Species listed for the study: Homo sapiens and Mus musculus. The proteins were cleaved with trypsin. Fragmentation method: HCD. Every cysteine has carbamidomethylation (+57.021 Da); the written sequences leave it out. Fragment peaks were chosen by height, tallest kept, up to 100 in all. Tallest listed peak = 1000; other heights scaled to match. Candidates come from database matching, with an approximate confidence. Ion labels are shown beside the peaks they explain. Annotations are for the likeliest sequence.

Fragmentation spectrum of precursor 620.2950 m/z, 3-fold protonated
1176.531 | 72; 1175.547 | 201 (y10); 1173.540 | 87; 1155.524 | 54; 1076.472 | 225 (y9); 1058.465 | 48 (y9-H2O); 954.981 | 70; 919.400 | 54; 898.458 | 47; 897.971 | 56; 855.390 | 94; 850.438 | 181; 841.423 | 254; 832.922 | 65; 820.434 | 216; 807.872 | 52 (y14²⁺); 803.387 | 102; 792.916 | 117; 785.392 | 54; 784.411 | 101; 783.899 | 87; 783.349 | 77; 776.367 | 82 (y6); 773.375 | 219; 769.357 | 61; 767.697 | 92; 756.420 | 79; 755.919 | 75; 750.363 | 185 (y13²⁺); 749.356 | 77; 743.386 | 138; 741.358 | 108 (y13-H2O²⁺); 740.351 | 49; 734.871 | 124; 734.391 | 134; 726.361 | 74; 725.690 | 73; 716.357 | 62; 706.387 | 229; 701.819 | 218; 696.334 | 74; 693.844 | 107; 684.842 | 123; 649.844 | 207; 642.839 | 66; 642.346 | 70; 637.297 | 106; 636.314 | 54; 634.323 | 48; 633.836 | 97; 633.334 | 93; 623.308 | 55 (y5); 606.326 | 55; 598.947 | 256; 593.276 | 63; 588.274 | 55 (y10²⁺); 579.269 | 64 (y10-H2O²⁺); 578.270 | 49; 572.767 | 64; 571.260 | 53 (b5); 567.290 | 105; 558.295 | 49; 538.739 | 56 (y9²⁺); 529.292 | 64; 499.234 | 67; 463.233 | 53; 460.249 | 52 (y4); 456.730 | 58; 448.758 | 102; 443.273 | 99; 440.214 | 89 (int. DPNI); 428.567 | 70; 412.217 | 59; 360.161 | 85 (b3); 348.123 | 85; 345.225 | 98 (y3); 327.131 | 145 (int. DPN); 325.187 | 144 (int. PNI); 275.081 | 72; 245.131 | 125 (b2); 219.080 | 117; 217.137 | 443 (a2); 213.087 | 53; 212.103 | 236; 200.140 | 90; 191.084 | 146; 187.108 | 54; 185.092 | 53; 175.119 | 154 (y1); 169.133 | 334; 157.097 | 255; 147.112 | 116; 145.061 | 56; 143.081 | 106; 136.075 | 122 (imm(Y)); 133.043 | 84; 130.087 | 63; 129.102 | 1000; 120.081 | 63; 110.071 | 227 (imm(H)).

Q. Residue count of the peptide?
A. It has 16 residues.

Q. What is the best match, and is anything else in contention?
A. IMDPNIVGNEH[+15.9949]YDVAR
Certainty: fairly high
Alternative assignments: n/a

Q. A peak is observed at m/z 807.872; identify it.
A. The signal at m/z 807.872 is annotated y14²⁺: the last 14 residues (DPNIVGNEHYDVAR), charge 2+.